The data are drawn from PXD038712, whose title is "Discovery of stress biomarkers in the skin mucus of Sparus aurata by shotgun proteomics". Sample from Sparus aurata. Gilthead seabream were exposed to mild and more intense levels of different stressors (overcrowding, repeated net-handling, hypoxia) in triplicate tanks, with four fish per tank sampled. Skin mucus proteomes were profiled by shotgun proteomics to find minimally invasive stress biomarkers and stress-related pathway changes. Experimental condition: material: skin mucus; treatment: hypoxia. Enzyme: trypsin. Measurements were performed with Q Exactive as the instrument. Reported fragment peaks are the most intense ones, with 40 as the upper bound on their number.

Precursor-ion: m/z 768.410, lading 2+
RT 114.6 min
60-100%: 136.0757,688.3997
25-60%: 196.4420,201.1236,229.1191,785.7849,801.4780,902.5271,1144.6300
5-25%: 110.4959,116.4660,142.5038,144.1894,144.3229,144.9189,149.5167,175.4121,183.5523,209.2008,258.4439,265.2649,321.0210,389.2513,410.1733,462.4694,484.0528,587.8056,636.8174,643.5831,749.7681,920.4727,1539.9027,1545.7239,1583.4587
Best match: DLYNQTLGLELTR
Estimated confidence: very strong
Formula: C67H110N18O23
Monoisotopic mass: 1534.7991 Da
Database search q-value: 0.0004
From protein: Envoplakin-like (LOC115575925, A0A671U1W8)
Species: Sparus aurata
Observed mass: 1534.805 Da
Residues whose order the peaks leave open: D1-L2, N4-Q5, G8-E10, L11-R13
Identified fragments:
y3	389.2513
y6	688.3997
y7	801.4780
y8	902.5271
y10	1144.6300
b2	229.1191
a2	201.1236
Y immonium	136.0757